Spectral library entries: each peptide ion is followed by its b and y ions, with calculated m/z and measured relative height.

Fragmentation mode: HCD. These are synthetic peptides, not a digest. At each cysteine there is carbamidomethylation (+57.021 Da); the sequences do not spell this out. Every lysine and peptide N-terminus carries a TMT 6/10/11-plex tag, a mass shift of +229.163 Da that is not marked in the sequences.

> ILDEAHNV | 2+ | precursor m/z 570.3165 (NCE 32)
[232.1292]=110 "y2"
[343.2543]=70 "b1"
[369.1881]=150 "y3"
[440.2252]=60 "y4"
[454.7556]=639 "b6^2"
[456.3383]=40 "b2"
[511.7770]=569 "b7^2"
[569.2678]=30 "y5"
[571.3653]=659 "b3"
[700.4079]=380 "b4"
[771.4450]=999 "b5"
[797.3788]=10 "y7"
[908.5039]=80 "b6"

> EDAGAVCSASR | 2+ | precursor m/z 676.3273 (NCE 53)
[175.1190]=719 "y1"
[262.1510]=120 "y2"
[333.1881]=100 "y3"
[340.1632]=20 "y6^2"
[359.2128]=290 "b1"
[420.2201]=110 "y4"
[474.2397]=749 "b2"
[545.2769]=260 "b3"
[580.2508]=60 "y5"
[602.2983]=999 "b4"
[673.3354]=879 "b5"
[679.3192]=30 "y6"
[750.3563]=10 "y7"
[772.4039]=130 "b6"
[807.3777]=20 "y8"
[878.4149]=140 "y9"

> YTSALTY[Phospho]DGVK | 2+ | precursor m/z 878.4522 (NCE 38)
[376.2757]=759 "y1"
[393.2336]=480 "b1"
[475.3441]=100 "y2"
[494.2812]=260 "b2"
[532.3656]=999 "y3"
[581.3132]=300 "b3"
[647.3926]=130 "y4"
[652.3503]=360 "b4"
[765.4344]=260 "b5"
[866.4821]=110 "b6"
[890.4222]=70 "y5"
[991.4699]=100 "y6"
[1104.5540]=70 "y7"
[1109.5117]=30 "b7"
[1175.5911]=40 "y8"
[1224.5387]=130 "b8"
[1262.6230]=50 "y9"
[1281.5602]=50 "b9"
[1363.6708]=50 "y10"
[1380.6285]=30 "b10"

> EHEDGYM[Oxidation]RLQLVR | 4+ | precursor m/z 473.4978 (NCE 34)
[175.1190]=380 "y1"
[248.6395]=746 "b2^2"
[258.1686]=28 "y4^2"
[274.1874]=84 "y2"
[313.1608]=394 "b3^2"
[359.2128]=844 "b1"
[370.6743]=619 "b4^2"
[387.2714]=155 "y3"
[392.7612]=84 "y6^2"
[399.1850]=310 "b5^2"
[466.2789]=98 "y7^2"
[480.7166]=42 "b6^2"
[496.2717]=999 "b2"
[511.5928]=28 "y12^3"
[515.3300]=141 "y4"
[547.8106]=28 "y8^2"
[576.3214]=267 "y9^2"
[625.3143]=56 "b3"
[628.4141]=98 "y5"
[633.8348]=211 "y10^2"
[698.3561]=84 "y11^2"
[740.3412]=28 "b4"
[797.3627]=42 "b5"

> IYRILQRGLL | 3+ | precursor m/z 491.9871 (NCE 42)
[132.1019]=470 "y1"
[245.1860]=80 "y2"
[331.7130]=679 "b3^2"
[343.2543]=999 "b1"
[388.2550]=160 "b4^2"
[444.7971]=350 "b5^2"
[458.3085]=160 "y4"
[506.3176]=519 "b2"
[508.8264]=490 "b6^2"
[566.3535]=320 "y9^2"
[586.3671]=899 "y5"
[699.4512]=909 "y6"
[775.5027]=50 "b4"
[812.5353]=380 "y7"